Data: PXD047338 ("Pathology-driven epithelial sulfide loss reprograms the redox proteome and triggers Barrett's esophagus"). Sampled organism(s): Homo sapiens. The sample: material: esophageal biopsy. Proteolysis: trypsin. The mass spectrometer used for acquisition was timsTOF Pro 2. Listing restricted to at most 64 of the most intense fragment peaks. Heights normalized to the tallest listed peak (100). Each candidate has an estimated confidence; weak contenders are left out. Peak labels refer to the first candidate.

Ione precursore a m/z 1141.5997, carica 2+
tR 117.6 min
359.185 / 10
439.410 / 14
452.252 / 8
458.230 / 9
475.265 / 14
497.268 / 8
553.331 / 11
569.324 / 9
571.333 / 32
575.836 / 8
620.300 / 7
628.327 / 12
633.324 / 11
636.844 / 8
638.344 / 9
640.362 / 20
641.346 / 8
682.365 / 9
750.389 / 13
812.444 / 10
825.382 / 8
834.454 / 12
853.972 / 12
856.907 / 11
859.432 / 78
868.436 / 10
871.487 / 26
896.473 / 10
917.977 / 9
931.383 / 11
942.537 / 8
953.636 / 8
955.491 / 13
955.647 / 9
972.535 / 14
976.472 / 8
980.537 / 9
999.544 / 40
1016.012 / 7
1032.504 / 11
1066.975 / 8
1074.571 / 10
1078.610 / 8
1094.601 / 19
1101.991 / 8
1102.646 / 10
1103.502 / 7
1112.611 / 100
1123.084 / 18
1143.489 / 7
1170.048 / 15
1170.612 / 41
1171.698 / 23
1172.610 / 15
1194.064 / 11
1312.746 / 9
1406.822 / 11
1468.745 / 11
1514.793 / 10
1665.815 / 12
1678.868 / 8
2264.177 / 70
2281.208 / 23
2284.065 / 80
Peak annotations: 1170.612: y9; 1468.745: y12; 999.544: b11; 1112.611: b12; 868.436: y7-NH3; 1094.601: b12-H2O
First choice: LGLLMGTGAQGLREEVHTMLR, 0.60